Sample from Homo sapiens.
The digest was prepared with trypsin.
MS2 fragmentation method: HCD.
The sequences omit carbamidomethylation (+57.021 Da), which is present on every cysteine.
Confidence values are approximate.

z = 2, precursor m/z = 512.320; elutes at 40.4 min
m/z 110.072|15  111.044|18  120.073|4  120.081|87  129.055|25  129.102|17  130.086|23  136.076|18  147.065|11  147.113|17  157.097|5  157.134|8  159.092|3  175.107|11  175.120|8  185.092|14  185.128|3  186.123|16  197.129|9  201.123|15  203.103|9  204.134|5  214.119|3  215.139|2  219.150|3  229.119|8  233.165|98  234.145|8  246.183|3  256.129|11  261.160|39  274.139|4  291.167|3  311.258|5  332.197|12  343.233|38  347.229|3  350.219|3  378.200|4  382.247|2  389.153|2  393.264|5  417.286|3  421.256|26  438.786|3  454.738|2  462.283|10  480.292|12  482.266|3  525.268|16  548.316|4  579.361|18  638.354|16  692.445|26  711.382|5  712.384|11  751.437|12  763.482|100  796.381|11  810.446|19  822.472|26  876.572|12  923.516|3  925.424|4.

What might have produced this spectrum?
FLAIVHPVK, very strong

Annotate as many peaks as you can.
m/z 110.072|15 [imm H]  111.044|18 [none]  120.073|4 [none]  120.081|87 [imm F]  129.055|25 [none]  129.102|17 [y1-18]  130.086|23 [y1-17]  136.076|18 [none]  147.065|11 [none]  147.113|17 [y1]  157.097|5 [none]  157.134|8 [internal-LA-28]  159.092|3 [none]  175.107|11 [none]  175.120|8 [none]  185.092|14 [none]  185.128|3 [internal-LA]  186.123|16 [none]  197.129|9 [internal-PV]  201.123|15 [none]  203.103|9 [none]  204.134|5 [none]  214.119|3 [none]  215.139|2 [none]  219.150|3 [none]  229.119|8 [none]  233.165|98 [a2]  234.145|8 [none]  246.183|3 [y2]  256.129|11 [none]  261.160|39 [b2]  274.139|4 [none]  291.167|3 [none]  311.258|5 [none]  332.197|12 [b3]  343.233|38 [y3]  347.229|3 [none]  350.219|3 [internal-IVH]  378.200|4 [none]  382.247|2 [y7(2+)]  389.153|2 [none]  393.264|5 [none]  417.286|3 [none]  421.256|26 [internal-AIVH]  438.786|3 [y8(2+)]  454.738|2 [none]  462.283|10 [y4-18]  480.292|12 [y4]  482.266|3 [none]  525.268|16 [none]  548.316|4 [none]  579.361|18 [y5]  638.354|16 [none]  692.445|26 [y6]  711.382|5 [none]  712.384|11 [none]  751.437|12 [none]  763.482|100 [y7]  796.381|11 [none]  810.446|19 [none]  822.472|26 [none]  876.572|12 [y8]  923.516|3 [none]  925.424|4 [none].

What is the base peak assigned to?
At m/z 763.482: y7, corresponding to the last 7 residues (AIVHPVK), charge 1+.

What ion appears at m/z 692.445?
The peak at m/z 692.445 is the ion y6, which here means the last 6 residues (IVHPVK), charge 1+.

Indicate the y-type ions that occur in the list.
y1, y2, y3, y4, y5, y6, y7 and y8.

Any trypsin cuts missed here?
Count: 0.